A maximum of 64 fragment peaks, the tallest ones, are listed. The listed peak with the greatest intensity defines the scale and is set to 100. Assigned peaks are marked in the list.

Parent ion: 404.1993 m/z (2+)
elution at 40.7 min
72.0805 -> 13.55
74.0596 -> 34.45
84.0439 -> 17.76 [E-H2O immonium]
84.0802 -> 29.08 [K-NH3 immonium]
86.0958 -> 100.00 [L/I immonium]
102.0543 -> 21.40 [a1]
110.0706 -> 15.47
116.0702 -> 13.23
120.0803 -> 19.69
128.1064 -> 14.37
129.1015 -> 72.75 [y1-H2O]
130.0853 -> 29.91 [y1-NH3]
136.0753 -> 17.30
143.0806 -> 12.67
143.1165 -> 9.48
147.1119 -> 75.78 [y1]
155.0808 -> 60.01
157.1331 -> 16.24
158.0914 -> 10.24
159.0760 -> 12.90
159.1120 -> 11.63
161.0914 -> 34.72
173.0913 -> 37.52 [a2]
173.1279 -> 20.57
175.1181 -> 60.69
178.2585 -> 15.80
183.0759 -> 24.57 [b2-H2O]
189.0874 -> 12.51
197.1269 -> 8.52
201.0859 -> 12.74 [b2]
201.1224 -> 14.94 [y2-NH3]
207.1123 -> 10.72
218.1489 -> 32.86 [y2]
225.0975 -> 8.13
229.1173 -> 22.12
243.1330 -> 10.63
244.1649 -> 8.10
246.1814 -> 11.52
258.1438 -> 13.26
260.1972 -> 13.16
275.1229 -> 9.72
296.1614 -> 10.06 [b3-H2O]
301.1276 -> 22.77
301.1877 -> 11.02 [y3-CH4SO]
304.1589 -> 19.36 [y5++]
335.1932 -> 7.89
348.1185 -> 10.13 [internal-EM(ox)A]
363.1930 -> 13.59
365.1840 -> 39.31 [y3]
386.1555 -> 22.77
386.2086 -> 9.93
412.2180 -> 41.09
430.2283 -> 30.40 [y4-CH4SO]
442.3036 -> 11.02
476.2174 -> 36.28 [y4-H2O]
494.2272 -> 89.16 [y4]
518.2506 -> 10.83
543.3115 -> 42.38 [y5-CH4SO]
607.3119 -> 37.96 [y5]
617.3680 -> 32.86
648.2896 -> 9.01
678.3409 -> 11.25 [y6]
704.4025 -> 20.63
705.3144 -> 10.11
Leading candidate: EALEM(ox)AK
How sure: 99%
PTMs: oxidation on M5; Formula: C33H58N8O13S; Mass error: -0.4 ppm; Explained intensity: 52%; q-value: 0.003; Neutral mass: 806.384 Da; Order taken from the database: none

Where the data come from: Sample conditions: organism: Saccharomyces cerevisiae. Protease: trypsin. The fragments were produced by HCD.